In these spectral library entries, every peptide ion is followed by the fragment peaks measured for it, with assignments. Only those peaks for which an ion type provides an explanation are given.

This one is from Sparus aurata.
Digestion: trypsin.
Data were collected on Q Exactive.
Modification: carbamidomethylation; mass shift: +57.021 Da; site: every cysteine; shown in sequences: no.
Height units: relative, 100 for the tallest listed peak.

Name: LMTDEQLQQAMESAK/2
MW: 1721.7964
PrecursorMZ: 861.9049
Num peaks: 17
129.101 79 y1-H2O
147.112 56 y1
217.135 100 a2
245.130 60 b2
305.180 56 y3
346.182 29 b3
434.223 34 y4
565.264 45 y5
636.302 34 y6
764.354 62 y7
875.389 42 y8-NH3
892.414 57 y8
1005.496 74 y9
1133.568 31 y10
1377.618 33 y12
1478.660 32 y13
1479.670 39 y13 isotope
How sure: confident

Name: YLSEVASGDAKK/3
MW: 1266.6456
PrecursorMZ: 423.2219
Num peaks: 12
102.055 28 imm E
129.102 51 y1-H2O
130.086 16 y1-NH3
136.075 100 imm Y
147.112 27 y1
249.158 38 a2
277.153 10 b2
316.148 11 internal SEV
518.291 10 y5
605.322 24 y6
676.358 25 y7
775.426 13 y8
How sure: confident

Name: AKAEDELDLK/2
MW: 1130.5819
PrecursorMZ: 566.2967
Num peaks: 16
84.045 7 imm E-H2O
84.081 38 imm K-NH3
86.097 51 imm L/I
102.055 7 imm E
129.102 100 y1-H2O
130.086 11 y1-NH3
147.112 27 y1
183.112 5 b2-NH3
200.138 13 b2
260.195 21 y2
358.158 4 internal DEL
375.221 5 y3
530.777 6 y9(2+)
861.415 5 y7
872.393 6 b8
932.451 23 y8
How sure: confident